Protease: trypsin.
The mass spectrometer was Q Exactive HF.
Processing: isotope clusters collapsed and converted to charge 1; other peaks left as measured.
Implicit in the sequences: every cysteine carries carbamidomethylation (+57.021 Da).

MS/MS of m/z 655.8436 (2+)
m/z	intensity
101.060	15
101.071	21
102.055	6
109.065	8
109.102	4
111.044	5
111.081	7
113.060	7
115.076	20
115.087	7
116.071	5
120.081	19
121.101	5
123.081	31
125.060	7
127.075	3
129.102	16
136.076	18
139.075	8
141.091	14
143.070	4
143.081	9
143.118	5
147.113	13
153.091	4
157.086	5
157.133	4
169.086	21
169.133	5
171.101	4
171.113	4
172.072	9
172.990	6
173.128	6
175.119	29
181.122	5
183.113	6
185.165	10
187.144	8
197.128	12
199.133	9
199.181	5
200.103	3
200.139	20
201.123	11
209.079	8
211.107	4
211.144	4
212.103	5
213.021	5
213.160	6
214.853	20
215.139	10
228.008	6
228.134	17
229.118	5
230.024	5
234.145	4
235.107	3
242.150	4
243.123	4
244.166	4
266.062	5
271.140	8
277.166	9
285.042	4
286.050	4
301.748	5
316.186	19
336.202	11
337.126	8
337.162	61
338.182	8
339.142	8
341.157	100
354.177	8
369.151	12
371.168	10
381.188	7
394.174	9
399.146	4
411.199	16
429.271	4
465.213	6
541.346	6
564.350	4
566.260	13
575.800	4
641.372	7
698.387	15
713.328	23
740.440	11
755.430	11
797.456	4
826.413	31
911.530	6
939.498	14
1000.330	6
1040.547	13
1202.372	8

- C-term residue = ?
  Lysine, written K.

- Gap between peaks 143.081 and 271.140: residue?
  Observed 128.059, residue mass 128.059, matched to glutamine (Q).

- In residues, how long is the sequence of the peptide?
  12 residues in total.

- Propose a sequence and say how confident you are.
  AAQTLLFTACSK (confidence 99%)

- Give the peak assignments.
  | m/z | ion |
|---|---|
| 101.071 | immonium Q |
| 115.087 | a(2) |
| 120.081 | immonium F |
| 129.102 | y(1)-H2O |
| 143.081 | b(2) |
| 147.113 | y(1) |
| 234.145 | y(2) |
| 271.140 | b(3) |
| 354.177 | b(4)-H2O |
| 394.174 | y(3) |
| 465.213 | y(4) |
| 566.260 | y(5) |
| 575.800 | y(10)-H2O²⁺ |
| 713.328 | y(6) |
| 826.413 | y(7) |
| 939.498 | y(8) |
| 1040.547 | y(9) |

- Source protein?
  Importin-7 (IPO7, O95373), residues 392 to 403.

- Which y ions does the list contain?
  y1, y2, y3, y4, y5, y6, y7, y8 and y9.

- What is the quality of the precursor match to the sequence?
  With a calculated m/z of 655.8423, the error comes to +2.0 ppm.